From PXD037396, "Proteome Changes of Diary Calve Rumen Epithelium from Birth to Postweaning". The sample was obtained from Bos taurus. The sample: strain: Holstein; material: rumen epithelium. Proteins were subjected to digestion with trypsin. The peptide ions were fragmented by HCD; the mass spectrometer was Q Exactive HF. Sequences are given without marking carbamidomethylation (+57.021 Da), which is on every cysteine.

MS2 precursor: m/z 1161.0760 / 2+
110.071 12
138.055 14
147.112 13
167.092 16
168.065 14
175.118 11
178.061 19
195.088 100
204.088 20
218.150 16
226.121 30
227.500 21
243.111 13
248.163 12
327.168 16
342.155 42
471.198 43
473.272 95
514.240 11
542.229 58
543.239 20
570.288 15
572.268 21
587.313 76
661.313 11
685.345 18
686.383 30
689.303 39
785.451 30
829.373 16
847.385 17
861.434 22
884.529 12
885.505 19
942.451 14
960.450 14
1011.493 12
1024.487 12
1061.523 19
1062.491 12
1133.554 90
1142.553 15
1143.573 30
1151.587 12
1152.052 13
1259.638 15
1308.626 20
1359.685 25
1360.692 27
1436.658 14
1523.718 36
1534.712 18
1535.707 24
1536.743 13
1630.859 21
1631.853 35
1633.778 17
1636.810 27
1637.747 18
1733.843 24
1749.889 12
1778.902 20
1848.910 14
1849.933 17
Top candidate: SLNQEIISQFHYSAAEGDIAK
Est. probability: 90%
Other possibilities: nothing close
Elemental formula: C102H157N27O35
Theoretical neutral mass: 2320.1335 Da
Share of listed intensity explained: 15%
Backbone bonds with an ion: 8 of 20
Identified fragments: {"immonium H": 110.071, "y1": 147.112, "y2": 218.150, "b5": 572.268, "b6": 685.345, "y9": 861.434, "y10": 1024.487, "b10-NH3": 1143.573, "y12": 1308.626, "y14": 1523.718, "y15": 1636.810, "y16": 1749.889}